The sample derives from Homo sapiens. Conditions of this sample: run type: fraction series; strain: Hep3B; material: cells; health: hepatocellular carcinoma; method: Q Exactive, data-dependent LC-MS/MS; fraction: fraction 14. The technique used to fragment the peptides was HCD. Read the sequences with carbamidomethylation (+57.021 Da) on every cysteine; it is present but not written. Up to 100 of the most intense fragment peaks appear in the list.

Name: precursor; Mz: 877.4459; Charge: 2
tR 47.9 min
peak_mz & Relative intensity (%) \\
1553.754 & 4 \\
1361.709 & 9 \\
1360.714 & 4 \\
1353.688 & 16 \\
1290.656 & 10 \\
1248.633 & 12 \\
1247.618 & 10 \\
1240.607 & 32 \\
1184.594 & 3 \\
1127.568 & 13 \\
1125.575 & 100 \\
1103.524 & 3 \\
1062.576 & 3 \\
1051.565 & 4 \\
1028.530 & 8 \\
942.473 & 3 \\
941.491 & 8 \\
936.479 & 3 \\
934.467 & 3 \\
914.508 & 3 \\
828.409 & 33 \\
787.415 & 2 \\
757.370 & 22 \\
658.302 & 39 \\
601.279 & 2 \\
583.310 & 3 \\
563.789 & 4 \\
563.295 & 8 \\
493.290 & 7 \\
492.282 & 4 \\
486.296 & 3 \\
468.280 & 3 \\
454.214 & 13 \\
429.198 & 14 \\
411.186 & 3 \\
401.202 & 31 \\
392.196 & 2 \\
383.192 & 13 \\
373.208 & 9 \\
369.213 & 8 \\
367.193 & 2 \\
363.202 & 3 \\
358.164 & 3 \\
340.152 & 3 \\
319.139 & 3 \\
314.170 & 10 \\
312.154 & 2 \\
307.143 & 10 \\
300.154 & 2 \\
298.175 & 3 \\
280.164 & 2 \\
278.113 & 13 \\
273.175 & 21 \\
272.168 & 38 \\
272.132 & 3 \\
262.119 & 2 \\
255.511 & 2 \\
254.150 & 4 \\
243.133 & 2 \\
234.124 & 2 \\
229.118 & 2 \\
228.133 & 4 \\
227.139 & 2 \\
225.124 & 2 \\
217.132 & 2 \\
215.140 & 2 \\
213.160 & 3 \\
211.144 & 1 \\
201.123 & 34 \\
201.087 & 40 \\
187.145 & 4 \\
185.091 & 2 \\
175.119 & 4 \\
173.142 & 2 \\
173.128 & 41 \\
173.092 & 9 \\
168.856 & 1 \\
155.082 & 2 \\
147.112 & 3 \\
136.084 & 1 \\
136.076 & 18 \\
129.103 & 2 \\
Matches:
#1 SIAELDPSIAVGFFCK 0.99
Share of listed intensity explained: 69%; Cleavages seen: 13 of 15; Protein match: Cysteine protease ATG4B (ATG4B, Q9Y4P1); Precursor neutral mass: 1752.877 Da
Assigned peaks: 147.112 [y1+], 307.143 [y2+], 454.214 [y3+], 601.279 [y4+], 658.302 [y5+], 757.370 [y6+], 828.409 [y7+], 941.491 [y8+], 1028.530 [y9+], 1125.575 [y10+], 563.295 [y10++], 1240.607 [y11+], 1353.688 [y12+], 1553.754 [y14+], 201.123 [b2+], 401.202 [b4+], 129.103 [y1-H2O+], 254.150 [b3-H2O+], 383.192 [b4-H2O+], 173.128 [a2+], 373.208 [a4+], 173.092 [internal AE-CO], 185.091 [internal PS], 201.087 [internal AE], 215.140 [internal EL-CO], 225.124 [internal EL-H2O], 228.133 [internal AVG], 229.118 [internal LD], 243.133 [internal EL], 280.164 [internal PSI-H2O], 298.175 [internal PSI], 314.170 [internal IAE], 340.152 [internal ELD-H2O], 358.164 [internal ELD], 369.213 [internal PSIA], 429.198 [internal AELD], 468.280 [internal PSIAV]